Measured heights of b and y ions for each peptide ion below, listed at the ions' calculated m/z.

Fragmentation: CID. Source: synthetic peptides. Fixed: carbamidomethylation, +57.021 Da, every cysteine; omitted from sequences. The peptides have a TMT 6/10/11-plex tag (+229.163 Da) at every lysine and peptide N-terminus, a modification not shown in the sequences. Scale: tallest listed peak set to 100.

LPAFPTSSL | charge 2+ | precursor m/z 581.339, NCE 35
219.134 5 y2
306.166 5 y3
343.254 14 b1
504.266 96 y5
511.344 18 b3
651.335 15 y6
658.413 100 b4
819.425 15 y8
856.513 15 b6
943.545 15 b7
1030.577 1 b8

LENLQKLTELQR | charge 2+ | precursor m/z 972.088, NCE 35
303.178 2 y2
343.254 14 b1
416.262 32 y3
472.297 34 b2
545.304 10 y4
558.851 5 y7 2+
586.340 29 b3
592.874 15 b6 2+
622.880 4 y8 2+
646.352 24 y5
649.416 7 b7 2+
679.422 4 y9 2+
699.424 32 b4
736.443 59 y10 2+
759.436 29 y6
764.461 50 b9 2+
800.965 24 y11 2+
821.003 41 b10 2+
827.482 25 b5
885.032 100 b11 2+
1116.694 28 y7
1184.740 32 b6
1244.752 25 y8
1297.824 22 b7
1357.836 13 y9
1398.872 8 b8
1471.879 27 y10
1527.915 27 b9
1600.922 21 y11
1640.999 8 b10
1769.057 28 b11

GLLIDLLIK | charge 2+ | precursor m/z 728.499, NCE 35
287.192 5 b1
376.276 49 y1
400.276 16 b2
472.323 1 y6 2+
489.360 12 y2
513.360 28 b3
528.865 2 y7 2+
585.407 1 y8 2+
602.444 11 y3
626.444 36 b4
715.528 100 y4
741.471 99 b5
830.555 37 y5
854.555 9 b6
943.639 12 y6
967.639 10 b7
1056.723 7 y7
1080.723 10 b8
1169.807 2 y8

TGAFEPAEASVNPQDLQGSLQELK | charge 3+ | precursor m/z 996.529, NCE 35
331.218 2 b1
376.276 65 y1
459.276 4 b3
473.792 4 y6 2+
489.360 30 y2
502.303 4 y7 2+
606.345 9 b4
618.402 33 y3
622.874 11 y9 2+
680.388 2 y10 2+
735.387 83 b5
744.417 13 y11 2+
746.461 39 y4
792.943 59 y12 2+
832.440 4 b6
849.965 52 y13 2+
859.545 20 y5
899.499 7 y14 2+
903.477 13 b7
943.015 30 y15 2+
946.577 43 y6
978.534 30 y16 2+
1003.599 57 y7
1032.520 24 b8
1043.055 4 y17 2+
1078.573 9 y18 2+
1103.557 39 b9
1127.100 26 y19 2+
1131.657 30 y8
1190.589 13 b10
1191.621 9 y20 2+
1244.741 11 y9
1289.657 100 b11
1329.185 4 y23 2+
1359.768 11 y10
1403.700 96 b12
1487.827 2 y11
1584.879 17 y12
1628.812 4 b14
1698.922 17 y13
1743.839 4 b15
1856.923 7 b16
1984.981 4 b17